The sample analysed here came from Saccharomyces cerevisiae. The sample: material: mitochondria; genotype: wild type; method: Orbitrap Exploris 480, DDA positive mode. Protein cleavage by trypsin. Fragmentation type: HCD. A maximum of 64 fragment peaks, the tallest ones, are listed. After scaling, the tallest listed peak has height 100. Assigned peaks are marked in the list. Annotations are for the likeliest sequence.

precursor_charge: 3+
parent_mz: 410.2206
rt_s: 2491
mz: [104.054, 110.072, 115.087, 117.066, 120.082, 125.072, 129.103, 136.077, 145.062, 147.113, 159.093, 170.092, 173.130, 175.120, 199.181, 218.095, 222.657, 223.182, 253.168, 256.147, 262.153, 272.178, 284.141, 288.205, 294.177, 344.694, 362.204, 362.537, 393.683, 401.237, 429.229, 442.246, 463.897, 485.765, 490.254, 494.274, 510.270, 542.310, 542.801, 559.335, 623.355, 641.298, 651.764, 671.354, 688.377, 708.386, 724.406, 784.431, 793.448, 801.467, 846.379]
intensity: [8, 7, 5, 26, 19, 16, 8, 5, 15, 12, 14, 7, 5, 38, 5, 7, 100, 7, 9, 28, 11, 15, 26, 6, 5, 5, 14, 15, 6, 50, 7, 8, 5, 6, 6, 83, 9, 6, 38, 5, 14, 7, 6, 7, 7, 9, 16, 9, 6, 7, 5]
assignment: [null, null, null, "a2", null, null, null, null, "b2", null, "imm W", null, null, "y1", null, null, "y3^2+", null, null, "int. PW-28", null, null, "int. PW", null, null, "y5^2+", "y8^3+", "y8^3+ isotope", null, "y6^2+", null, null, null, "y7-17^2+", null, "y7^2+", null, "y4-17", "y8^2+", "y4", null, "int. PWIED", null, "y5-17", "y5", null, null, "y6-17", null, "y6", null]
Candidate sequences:
  GSPWIEDLRR	almost certain
Mods: none
Elemental formula: C54H85N17O16
Calculated mass: 1227.6360 Da
Precursor error: +3.2 ppm
Bond coverage: 7 of 9
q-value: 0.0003
Protein: Mitochondrial escape protein 2 (YME2, P32843)
Species: Saccharomyces cerevisiae
Precursor neutral mass: 1227.640 Da